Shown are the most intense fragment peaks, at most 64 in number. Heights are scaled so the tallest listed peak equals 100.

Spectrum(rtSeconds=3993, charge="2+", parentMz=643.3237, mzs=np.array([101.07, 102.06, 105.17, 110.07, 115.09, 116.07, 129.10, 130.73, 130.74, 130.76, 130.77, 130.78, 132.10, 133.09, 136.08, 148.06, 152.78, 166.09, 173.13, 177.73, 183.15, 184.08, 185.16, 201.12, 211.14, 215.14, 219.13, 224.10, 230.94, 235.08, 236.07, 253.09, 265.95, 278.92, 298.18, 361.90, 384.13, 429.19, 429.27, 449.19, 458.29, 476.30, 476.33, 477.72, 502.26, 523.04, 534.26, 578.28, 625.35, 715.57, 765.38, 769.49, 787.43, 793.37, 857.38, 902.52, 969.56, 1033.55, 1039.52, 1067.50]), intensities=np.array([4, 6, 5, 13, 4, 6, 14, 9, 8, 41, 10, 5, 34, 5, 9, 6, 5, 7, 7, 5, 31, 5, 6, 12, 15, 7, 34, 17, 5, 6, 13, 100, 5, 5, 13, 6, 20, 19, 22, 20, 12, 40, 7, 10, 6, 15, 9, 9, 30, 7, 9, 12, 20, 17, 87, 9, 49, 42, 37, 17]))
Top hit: DHMLRGM[+15.9949]PLSL
Estimated confidence: 0.99
Elemental formula: C54H92N16O16S2
Explained intensity: 54%
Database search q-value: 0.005
Protein's organism: Homo sapiens
Residues whose order the peaks leave open: D1-H2, L4-M7
Interpreted peaks:
110.07  imm H
132.10  y1
183.15  PL-CO internal
201.12  y2-H2O
211.14  PL internal
219.13  y2
235.08  b2-H2O
253.09  b2
298.18  PLS internal
384.13  b3
429.19  b7++
429.27  y4
477.72  b8++
534.26  b9++
793.37  b7-CH4SO
857.38  b7
902.52  y8
969.56  y9-CH4SO
1033.55  y9

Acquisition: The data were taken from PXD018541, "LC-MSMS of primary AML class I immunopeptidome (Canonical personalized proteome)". Organism(s): Homo sapiens. No protease was added before measurement. What were the spectra measured on? Q Exactive HF.